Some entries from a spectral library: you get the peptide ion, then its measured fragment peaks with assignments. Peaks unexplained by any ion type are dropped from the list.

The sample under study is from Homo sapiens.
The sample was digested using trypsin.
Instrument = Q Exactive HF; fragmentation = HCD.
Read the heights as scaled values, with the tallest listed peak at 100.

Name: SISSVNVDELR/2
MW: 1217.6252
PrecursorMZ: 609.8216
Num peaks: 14
158.092 11 y1-17
173.129 100 a2
175.119 31 y1
201.124 31 b2
214.119 6 int(VN)
288.203 27 y2
417.247 19 y3
532.273 10 y4
631.338 8 y5
728.360 7 y6-17
745.385 26 y6
844.455 10 y7
931.485 11 y8
1018.518 38 y9
Estimated probability: 0.99